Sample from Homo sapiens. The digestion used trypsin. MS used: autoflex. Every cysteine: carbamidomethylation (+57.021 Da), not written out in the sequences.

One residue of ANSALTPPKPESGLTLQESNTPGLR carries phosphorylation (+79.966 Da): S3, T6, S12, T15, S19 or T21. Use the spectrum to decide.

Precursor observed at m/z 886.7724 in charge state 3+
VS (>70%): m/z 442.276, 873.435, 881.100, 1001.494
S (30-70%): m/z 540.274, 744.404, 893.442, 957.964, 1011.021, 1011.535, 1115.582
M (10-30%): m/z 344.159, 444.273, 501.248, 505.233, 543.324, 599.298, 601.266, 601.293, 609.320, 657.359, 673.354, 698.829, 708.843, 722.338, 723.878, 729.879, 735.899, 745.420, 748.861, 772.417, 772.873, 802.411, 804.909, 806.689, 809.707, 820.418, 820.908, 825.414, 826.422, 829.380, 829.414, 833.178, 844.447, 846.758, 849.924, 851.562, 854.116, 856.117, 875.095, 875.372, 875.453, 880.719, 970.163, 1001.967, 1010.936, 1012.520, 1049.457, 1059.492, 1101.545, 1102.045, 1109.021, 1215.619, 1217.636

The site is T6, and the peptide is written ANSALT[Phospho]PPKPESGLTLQESNTPGLR. b4 at 344.159 and y20++ at 1101.545 can be explained by T6 but not by S3. y16++ at 849.924 and y19++ at 1011.021 will fit T6 but will not fit S12. T6, not T15, is consistent with b14++ at 722.338, y19++ at 1011.021 and y11 at 1215.619.

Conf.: strong, 95%
Peak assignments:
y4: 442.276
y5: 543.324
y6: 657.359
y7: 744.404
y8: 873.435
y9: 1001.494
y9++: 501.248
y11: 1215.619
y16++: 849.924
y19++: 1011.021
y20++: 1101.545
b4: 344.159
b14++: 722.338
b15++: 772.873
b16++: 829.414
b17++: 893.442
b18++: 957.964
b21++: 1109.021
b6-H3PO4: 540.274
b14-H3PO4++: 673.354
b15-H3PO4++: 723.878
b16-H2O++: 820.418
b16-NH3++: 820.908
b17-H3PO4++: 844.447
parent-H3PO4+++: 854.116
parent-NH3+++: 881.100
y20++ iso1: 1102.045